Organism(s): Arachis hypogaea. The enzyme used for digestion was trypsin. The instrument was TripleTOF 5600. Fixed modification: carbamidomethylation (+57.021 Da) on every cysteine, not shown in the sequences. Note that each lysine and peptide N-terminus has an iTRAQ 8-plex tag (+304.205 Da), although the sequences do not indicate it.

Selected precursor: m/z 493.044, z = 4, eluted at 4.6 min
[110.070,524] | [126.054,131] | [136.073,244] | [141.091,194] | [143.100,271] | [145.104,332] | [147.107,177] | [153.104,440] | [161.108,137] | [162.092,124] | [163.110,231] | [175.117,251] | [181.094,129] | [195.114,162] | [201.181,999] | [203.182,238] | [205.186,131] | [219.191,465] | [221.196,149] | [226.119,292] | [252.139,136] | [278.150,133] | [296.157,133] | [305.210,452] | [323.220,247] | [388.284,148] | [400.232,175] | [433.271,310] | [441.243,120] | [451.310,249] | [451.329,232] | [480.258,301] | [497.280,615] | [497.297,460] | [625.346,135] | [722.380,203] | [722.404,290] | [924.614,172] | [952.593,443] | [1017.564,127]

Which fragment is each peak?
y1	175.117
y3	400.232
y4	497.280
y5	625.346
y6	722.404
y9	1017.564
b1	433.271
b3	952.593
y4-NH3	480.258
a3	924.614
intact tag	305.210

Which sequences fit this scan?
  QSKPPTPQPPQR, probability 0.99

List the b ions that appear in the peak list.
b1 and b3.

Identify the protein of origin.
Ribosomal protein L17 (Ahy_A09g045902, A0A445BNE4), residues 121 to 132; number of other genes with the same peptide: 1.

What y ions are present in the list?
y1, y3, y4, y5, y6 and y9.

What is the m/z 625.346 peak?
Ion y5 is the peak at m/z 625.346: the last 5 residues (QPPQR), charge 1+.